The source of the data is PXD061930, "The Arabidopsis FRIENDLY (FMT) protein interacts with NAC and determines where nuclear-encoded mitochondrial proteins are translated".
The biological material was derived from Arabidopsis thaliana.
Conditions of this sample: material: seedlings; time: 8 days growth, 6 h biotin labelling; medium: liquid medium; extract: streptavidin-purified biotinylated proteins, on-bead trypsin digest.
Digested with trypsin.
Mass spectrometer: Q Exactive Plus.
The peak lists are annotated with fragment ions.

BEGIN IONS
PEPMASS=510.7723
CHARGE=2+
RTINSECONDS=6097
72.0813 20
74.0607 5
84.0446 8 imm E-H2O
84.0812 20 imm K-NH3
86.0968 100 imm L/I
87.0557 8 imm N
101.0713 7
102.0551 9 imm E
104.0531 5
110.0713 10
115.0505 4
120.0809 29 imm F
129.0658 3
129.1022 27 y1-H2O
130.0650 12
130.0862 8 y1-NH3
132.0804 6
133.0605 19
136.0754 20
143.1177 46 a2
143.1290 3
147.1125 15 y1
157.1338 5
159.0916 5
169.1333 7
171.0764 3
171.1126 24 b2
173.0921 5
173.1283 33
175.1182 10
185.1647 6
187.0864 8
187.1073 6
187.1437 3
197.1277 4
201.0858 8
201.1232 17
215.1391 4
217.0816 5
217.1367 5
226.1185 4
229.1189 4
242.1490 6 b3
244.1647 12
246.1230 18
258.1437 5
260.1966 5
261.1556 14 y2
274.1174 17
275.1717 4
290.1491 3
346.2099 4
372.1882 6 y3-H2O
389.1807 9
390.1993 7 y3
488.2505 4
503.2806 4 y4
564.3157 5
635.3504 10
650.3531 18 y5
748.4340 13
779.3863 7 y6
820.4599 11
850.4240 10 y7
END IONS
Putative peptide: GLAEFLENK (prob. 99%)
Formula: C46H73N11O15 | Error: +1.3 ppm | Share of listed intensity explained: 49% | Cleavages seen: 7 of 8 | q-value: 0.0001 | Neutral mass: 1019.530 Da
Looks chimeric with: SWLAFAAQK (2+), giving 274.1174: b2, 275.1717: y2, 346.2099: y3, 564.3157: y5, 635.3504: y6, 748.4340: y7